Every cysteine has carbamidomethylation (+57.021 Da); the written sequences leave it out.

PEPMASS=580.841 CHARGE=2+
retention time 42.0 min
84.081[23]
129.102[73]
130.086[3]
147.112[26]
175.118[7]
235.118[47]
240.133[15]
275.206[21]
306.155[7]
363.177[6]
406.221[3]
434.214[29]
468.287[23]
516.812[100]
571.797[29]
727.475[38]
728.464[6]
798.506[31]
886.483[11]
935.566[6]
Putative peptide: GAPHAPLIEKK
Estimated probability: 50%
Other candidates: GAPHAPLLEKK (confidence 50%)
Peak labels under the best match:
84.081[23] "imm. K-NH3"
129.102[73] "y1-H2O"
130.086[3] "y1-NH3"
147.112[26] "y1"
175.118[7] "none"
235.118[47] "internal PH"
240.133[15] "none"
275.206[21] "y2"
306.155[7] "internal APH"
363.177[6] "b4"
406.221[3] "a5"
434.214[29] "b5"
468.287[23] "y8++"
516.812[100] "y9++"
571.797[29] "none"
727.475[38] "y6"
728.464[6] "none"
798.506[31] "y7"
886.483[11] "b9"
935.566[6] "y8"

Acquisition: The material is from Pseudomonas putida KT2440. Sample conditions: strain: PaW85 (KT2440 isogenic); material: whole cells; genotype: wild type; medium: M9 glucose + casamino acids; time: mid-log phase. The sample was digested using trypsin. The instrument in this experiment was LTQ Orbitrap XL.